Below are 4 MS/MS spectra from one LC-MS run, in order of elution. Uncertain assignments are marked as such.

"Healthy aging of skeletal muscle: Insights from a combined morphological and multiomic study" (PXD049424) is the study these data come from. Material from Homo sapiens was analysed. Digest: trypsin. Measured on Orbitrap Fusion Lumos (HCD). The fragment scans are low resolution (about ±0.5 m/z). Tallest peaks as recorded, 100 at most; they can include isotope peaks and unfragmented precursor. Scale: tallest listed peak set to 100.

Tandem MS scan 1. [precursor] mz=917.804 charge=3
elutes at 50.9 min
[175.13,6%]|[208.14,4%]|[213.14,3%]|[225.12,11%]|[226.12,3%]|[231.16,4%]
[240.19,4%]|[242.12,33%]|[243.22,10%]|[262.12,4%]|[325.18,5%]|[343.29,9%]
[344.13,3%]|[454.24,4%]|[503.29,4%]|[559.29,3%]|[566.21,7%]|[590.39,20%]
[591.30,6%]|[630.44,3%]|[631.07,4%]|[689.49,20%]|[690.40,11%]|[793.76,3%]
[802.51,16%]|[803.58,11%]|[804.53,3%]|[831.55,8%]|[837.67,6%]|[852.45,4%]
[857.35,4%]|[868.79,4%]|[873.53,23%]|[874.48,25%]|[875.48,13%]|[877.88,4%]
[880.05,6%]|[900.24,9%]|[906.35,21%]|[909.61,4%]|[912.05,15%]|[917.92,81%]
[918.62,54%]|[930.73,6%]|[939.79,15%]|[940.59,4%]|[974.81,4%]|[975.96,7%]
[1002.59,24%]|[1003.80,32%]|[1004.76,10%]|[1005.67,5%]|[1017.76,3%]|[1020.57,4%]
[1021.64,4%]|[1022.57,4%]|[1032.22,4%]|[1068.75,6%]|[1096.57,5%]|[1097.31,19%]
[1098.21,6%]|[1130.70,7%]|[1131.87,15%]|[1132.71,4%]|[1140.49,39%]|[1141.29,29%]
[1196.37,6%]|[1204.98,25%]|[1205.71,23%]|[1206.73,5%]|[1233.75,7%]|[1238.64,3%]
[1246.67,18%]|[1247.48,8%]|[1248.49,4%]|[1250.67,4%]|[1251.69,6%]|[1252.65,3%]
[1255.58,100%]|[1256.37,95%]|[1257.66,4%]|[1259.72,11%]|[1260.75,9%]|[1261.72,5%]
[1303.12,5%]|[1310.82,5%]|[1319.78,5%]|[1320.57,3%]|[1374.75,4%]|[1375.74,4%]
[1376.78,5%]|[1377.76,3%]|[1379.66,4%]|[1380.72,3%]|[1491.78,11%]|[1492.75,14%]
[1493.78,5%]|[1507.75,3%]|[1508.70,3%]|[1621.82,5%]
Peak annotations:
175.13 → y1
225.12 → b2-NH3
242.12 → b2
262.12 → y2
325.18 → b3-H2O
343.29 → b3
454.24 → b4-H2O
503.29 → y4
559.29 → b5
590.39 → y5
591.30 → y5 M+1
630.44 → y11^2+
689.49 → y6 or b12^2+
802.51 → y7
803.58 → y7 M+1
873.53 → y8
874.48 → b8-H2O or y23-H2O^3+
912.05 → prec-H2O^3+
939.79 → b16^2+
1002.59 → y9
1003.80 → y17^2+
1032.22 → b18^2+
1068.75 → y18^2+
1097.31 → y19^2+
1130.70 → y10
1140.49 → y20^2+
1204.98 → y21^2+
1246.67 → b11-H2O or y22-H2O^2+
1255.58 → y22^2+
1259.72 → y11
1260.75 → y11 M+1
1319.78 → y23^2+
1374.75 → y12
1492.75 → b13
1493.78 → b13 M+1
1621.82 → b14
Candidates:
1) LQTESGEFSRQ[+0.9840]LDEKEALVSQLSR - 0.85

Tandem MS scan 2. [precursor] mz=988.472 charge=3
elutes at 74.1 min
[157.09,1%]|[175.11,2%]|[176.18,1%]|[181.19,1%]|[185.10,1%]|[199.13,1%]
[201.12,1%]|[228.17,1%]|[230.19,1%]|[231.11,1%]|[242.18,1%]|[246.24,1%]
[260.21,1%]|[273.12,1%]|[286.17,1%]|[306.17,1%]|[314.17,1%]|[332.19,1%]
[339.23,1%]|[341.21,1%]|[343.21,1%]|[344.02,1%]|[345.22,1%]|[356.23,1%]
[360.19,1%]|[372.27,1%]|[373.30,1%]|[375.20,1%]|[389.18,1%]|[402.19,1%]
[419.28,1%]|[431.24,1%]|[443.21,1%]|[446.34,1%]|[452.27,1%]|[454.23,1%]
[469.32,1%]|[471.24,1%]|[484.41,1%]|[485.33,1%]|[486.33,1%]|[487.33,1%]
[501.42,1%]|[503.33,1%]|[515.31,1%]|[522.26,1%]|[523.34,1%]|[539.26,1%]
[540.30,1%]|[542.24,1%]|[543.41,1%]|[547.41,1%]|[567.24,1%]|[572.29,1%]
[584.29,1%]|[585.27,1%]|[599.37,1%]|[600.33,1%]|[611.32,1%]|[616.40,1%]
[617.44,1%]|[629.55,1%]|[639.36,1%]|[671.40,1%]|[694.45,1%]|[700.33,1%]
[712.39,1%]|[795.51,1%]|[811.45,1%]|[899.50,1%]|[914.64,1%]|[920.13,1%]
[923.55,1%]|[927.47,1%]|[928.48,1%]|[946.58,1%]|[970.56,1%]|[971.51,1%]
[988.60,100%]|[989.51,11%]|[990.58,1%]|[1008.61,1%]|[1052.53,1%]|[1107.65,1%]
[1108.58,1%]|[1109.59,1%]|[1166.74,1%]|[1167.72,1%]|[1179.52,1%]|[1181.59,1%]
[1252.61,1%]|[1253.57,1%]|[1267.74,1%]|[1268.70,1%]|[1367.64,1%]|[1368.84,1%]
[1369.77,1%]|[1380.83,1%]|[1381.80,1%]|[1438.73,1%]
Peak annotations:
230.19 → b2
242.18 → y2-H2O
260.21 → y2
343.21 → b3
373.30 → y3
443.21 → a4
454.23 → b4-NH3
471.24 → b4
501.42 → y4
584.29 → b5
599.37 → y5-NH3
616.40 → y5
712.39 → b6
811.45 → b7
923.55 → y7
1052.53 → y8
1181.59 → y9
1252.61 → y10
1253.57 → y10 M+1
1367.64 → y11
1438.73 → y12
Candidates:
1) NDLQLQVQAEADSLADAEERC[+47.9847]DQLIK - 0.85

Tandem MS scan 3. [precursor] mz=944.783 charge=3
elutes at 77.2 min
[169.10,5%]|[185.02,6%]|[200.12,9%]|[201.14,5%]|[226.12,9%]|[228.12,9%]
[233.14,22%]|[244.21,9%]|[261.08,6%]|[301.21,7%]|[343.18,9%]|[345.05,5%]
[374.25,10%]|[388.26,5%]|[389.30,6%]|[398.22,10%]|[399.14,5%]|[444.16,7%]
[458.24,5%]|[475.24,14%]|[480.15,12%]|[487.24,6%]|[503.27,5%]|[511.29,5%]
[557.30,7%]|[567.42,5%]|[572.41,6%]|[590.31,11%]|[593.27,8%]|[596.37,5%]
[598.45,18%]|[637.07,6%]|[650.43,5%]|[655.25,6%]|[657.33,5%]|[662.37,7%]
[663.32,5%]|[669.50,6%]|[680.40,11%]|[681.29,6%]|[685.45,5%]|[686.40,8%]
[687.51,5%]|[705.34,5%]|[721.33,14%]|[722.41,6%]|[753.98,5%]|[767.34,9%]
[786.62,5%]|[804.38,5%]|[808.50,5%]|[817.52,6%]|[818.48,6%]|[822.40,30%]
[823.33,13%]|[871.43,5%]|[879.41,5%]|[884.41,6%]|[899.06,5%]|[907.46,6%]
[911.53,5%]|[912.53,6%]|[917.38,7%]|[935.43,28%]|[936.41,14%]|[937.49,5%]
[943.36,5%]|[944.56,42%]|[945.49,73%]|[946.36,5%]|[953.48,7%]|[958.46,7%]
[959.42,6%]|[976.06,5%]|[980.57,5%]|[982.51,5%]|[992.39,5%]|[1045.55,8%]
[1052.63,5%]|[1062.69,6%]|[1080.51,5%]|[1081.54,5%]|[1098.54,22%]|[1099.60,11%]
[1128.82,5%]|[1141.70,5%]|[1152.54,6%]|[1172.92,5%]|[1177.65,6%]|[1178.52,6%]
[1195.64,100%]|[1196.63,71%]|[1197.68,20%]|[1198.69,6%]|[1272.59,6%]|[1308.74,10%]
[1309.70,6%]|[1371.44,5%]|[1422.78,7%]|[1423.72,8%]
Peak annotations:
200.12 → b2
226.12 → y2-H2O
244.21 → y2
301.21 → y3
388.26 → y4
458.24 → y5-NH3
475.24 → y5
480.15 → b4
590.31 → y6
593.27 → b5
598.45 → y11^2+
680.40 → b6
681.29 → b6 M+1
721.33 → y7
722.41 → y7 M+1
767.34 → b7
804.38 → y8-H2O
822.40 → y8
823.33 → y8 M+1
935.43 → y9
953.48 → b9
1080.51 → y10-H2O
1098.54 → y10
1099.60 → y10 M+1
1195.64 → y11
1196.63 → y11 M+1
1308.74 → y12
1309.70 → y12 M+1
1422.78 → y13
Candidates:
1) AKC[+47.9847]ELSSSVQTDINLPYLTMDSSGPK - 0.85

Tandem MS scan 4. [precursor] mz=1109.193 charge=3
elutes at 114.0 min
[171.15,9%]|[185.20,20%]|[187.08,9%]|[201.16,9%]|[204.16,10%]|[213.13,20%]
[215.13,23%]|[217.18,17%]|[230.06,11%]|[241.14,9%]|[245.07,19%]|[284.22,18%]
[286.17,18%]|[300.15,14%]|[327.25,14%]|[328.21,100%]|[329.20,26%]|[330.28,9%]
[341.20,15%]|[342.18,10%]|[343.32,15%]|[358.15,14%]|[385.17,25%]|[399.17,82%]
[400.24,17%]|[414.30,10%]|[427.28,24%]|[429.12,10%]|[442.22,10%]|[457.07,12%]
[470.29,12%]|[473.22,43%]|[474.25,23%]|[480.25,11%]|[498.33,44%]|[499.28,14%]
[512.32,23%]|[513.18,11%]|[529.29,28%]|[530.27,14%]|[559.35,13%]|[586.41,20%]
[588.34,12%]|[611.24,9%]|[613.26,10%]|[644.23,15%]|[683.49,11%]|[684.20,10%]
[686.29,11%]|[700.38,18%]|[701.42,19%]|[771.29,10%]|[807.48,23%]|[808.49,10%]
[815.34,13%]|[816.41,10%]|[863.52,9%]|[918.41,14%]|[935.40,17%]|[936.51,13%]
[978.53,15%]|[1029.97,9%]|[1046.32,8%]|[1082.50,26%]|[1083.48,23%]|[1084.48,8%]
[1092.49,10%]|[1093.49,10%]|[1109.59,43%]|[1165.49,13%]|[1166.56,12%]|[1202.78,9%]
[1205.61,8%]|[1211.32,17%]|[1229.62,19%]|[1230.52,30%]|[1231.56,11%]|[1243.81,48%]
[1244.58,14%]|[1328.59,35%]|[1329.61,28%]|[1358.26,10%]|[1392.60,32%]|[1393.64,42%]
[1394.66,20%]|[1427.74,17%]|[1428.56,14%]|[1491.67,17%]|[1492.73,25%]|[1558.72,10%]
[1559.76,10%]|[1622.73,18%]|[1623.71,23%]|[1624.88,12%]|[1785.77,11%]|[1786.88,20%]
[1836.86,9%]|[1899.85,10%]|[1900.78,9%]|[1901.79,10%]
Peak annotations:
171.15 → y3^2+
187.08 → a2 or y2-NH3
204.16 → y2
215.13 → b2
300.15 → a3
328.21 → b3
341.20 → y3
427.28 → b4
442.22 → y4
470.29 → a5
498.33 → b5
499.28 → b5 M+1
529.29 → y5
644.23 → y6
807.48 → y7
808.49 → y7 M+1
918.41 → y8-NH3
935.40 → y8
936.51 → y8 M+1
1082.50 → y9
1229.62 → y10
1392.60 → y11
1491.67 → y12
1492.73 → b25^2+
1622.73 → y13
1785.77 → y14
1899.85 → y15
1900.78 → y15 M+1
Candidates:
1) VDIVAINDPFIDLNYMVYM[+15.9949]FQYDSTHGK picked at isotope +1 - 0.45
2) VDIVAINDPFIDLN[+0.9840]YMVYM[+15.9949]FQYDSTHGK - 0.20
3) VDIVAINDPFIDLNYMVYM[+15.9949]FQ[+0.9840]YDSTHGK - 0.20